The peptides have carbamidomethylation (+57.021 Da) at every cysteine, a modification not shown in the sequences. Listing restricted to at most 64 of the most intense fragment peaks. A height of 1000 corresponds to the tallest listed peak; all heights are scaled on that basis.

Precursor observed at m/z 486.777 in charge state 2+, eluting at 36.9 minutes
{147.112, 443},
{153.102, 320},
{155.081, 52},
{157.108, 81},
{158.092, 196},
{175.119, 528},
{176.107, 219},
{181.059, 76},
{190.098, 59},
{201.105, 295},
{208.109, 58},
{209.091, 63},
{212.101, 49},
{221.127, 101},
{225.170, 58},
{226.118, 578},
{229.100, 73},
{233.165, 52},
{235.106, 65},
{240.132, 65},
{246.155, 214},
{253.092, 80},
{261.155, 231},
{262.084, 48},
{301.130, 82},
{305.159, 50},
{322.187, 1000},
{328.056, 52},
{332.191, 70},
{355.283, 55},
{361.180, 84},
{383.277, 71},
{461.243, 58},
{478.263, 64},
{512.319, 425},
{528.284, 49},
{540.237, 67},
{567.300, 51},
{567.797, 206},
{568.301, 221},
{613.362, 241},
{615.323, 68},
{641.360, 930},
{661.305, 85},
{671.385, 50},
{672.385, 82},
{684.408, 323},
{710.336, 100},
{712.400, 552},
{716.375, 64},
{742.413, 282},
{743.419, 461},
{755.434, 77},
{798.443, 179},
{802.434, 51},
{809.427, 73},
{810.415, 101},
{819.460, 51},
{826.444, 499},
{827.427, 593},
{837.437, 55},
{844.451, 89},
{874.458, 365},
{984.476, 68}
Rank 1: RLLEEANK
Confidence: high
Mods: none | Elemental formula: C41H73N13O14 | Calculated mass: 971.5400 Da | Explained intensity: 35% | Backbone bonds with an ion: 5 of 7 | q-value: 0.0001 | Precursor neutral mass: 971.539 Da | Residues whose order the peaks leave open: R1-L3
Assigned peaks: 147.112 = y1, 261.155 = y2, 332.191 = y3, 355.283 = a3, 383.277 = b3, 461.243 = y4, 478.263 = p-NH3++, 512.319 = b4, 613.362 = a5, 641.360 = b5, 684.408 = a6, 712.400 = b6, 798.443 = y7-H2O, 809.427 = b7-NH3, 826.444 = b7

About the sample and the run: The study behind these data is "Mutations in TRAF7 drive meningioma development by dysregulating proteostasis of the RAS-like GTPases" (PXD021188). Organism of origin: Homo sapiens. Proteolysis: trypsin. The mass spectrometer was Q Exactive HF.